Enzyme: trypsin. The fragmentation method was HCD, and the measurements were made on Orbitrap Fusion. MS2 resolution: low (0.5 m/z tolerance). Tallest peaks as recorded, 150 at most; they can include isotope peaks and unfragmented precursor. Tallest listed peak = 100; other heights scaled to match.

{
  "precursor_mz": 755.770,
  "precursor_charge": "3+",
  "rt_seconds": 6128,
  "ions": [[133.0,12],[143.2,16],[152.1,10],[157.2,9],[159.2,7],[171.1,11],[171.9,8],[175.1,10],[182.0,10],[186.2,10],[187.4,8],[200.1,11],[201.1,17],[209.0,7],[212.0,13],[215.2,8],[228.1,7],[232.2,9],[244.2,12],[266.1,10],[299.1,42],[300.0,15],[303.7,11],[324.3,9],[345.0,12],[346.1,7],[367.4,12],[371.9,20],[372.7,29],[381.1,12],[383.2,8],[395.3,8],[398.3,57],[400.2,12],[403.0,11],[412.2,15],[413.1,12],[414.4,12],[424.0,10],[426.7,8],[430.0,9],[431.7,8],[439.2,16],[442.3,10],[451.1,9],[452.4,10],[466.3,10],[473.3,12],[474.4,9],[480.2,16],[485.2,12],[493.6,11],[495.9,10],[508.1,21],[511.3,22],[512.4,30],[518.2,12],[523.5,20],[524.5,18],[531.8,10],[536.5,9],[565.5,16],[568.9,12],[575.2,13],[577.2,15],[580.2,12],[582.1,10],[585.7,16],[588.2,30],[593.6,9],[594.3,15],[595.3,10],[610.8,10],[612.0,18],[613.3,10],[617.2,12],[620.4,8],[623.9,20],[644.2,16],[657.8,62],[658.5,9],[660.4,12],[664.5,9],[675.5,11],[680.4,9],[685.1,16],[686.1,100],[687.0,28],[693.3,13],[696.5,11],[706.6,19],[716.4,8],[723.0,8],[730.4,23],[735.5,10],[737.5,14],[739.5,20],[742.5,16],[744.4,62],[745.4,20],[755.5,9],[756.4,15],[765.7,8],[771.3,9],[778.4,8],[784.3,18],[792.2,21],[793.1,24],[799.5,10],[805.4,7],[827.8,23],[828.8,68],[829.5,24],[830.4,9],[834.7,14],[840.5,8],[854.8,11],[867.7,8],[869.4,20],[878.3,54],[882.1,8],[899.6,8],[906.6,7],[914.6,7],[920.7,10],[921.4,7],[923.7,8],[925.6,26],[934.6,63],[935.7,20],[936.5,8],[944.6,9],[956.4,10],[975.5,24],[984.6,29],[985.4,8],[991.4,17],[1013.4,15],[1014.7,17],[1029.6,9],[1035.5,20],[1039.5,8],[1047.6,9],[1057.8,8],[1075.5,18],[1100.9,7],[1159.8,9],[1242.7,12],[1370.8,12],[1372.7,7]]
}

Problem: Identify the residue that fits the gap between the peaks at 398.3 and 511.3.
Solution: The gap amounts to 113.0; the matching residue is leucine or isoleucine (L/I) at residue mass 113.1.

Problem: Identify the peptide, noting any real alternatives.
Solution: GIQVLVATLGALDGQIKDLQGR [99%]

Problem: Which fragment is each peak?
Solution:
143.2 a2
171.1 b2
175.1 y1
232.2 y2
299.1 b3
398.3 b4
473.3 y4
511.3 b5
512.4 b11++
568.9 b12++
588.2 y5
657.8 y12++
686.1 y13++
716.4 y6
742.5 y14++
793.1 y15++
828.8 y16++
829.5 y7
830.4 y7 13C
878.3 y17++
934.6 y18++
1014.7 y9
1242.7 y11
1370.8 y13